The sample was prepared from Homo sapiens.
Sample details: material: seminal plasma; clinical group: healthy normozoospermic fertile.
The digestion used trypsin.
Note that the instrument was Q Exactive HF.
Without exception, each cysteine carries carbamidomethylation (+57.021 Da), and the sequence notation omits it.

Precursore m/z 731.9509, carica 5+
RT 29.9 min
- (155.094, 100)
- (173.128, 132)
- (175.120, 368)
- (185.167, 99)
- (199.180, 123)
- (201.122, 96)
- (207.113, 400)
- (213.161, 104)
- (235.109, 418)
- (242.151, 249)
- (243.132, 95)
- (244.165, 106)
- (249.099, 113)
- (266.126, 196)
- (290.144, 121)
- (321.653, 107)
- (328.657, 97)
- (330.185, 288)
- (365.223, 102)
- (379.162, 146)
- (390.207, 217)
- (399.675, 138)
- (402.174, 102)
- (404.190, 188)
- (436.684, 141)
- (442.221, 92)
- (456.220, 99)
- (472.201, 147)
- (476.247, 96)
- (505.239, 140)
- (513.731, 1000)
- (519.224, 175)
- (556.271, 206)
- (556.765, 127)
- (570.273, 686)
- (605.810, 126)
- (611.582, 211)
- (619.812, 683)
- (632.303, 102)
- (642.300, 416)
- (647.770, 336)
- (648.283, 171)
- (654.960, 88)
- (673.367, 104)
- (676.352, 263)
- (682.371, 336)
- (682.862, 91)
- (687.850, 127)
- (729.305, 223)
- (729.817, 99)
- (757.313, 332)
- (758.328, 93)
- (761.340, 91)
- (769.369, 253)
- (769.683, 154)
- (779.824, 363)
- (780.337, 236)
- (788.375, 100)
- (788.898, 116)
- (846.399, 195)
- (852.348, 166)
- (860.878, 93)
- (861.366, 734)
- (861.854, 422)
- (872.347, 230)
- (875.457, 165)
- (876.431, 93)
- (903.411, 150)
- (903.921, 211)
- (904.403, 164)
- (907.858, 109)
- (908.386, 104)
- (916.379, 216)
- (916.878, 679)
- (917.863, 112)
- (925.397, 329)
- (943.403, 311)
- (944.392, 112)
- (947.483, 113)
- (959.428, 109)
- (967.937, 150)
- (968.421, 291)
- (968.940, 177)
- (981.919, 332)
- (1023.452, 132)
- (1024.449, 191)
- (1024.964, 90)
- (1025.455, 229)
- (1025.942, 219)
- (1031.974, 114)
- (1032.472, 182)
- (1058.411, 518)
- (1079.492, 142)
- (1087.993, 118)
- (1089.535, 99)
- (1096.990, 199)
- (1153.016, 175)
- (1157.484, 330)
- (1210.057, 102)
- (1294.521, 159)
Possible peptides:
#1 HQHGSHGGLDIVIIEQEDDSDRHLAQHLNNDR | 90%
Chemical formula: C151H235N53O54
Calculated mass: 3654.7272 Da
Backbone bonds with an ion: 13 of 31
From protein: Semenogelin-1 (SEMG1, P04279)
Taxon: Homo sapiens
Order not fixed by the main ion series: H1-Q2, H3-G8, I14-E15, D18-N29
Peak identities: 175.12 is y1, 249.10 is b2-NH3, 266.13 is b2, 290.14 is y2, 399.68 is b8++, 404.19 is y3, 456.22 is b9++, 513.73 is b10++, 570.27 is b11++, 619.81 is b12++, 676.35 is b13++, 780.34 is b8-H2O, 788.90 is b15-NH3++, 903.41 is y15++, 959.43 is y16-NH3++, 967.94 is y16++, 1023.45 is y17-NH3++, 1031.97 is y17++, 1032.47 is b19-NH3++, 1087.99 is y18-NH3++, 1153.02 is y19++